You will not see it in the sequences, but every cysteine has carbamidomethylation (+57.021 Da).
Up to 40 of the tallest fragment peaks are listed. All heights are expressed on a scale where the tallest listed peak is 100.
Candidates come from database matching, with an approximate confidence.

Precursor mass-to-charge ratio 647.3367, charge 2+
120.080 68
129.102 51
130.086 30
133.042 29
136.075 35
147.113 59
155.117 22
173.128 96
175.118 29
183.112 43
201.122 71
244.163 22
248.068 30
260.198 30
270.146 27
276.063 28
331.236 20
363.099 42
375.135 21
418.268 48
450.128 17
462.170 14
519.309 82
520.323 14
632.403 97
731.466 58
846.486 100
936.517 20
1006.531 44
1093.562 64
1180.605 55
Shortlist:
1. LSSCDVLTSAIK | confident
Modifications: only the fixed ones
Elemental formula: C54H96N14O20S
Calculated monoisotopic mass: 1292.6646 Da
Error: -4.4 ppm
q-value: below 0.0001
Residues the ladder does not order: none
Fragment ions:
y1-H2O: 129.102
y1-NH3: 130.086
Imm-C(cam): 133.042
y1: 147.113
a2: 173.128
b2-H2O: 183.112
b2: 201.122
y2: 260.198
b3-H2O: 270.146
internal CD: 276.063
y3: 331.236
internal SCD: 363.099
internal CDV: 375.135
y4: 418.268
internal SSCD: 450.128
internal SCDV: 462.170
y5: 519.309
y6: 632.403
y7: 731.466
y8: 846.486
y9: 1006.531
y10: 1093.562
y11: 1180.605

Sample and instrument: Sample organism: Rattus norvegicus. Enzyme used for proteolysis: trypsin. The instrument in this experiment was Q Exactive.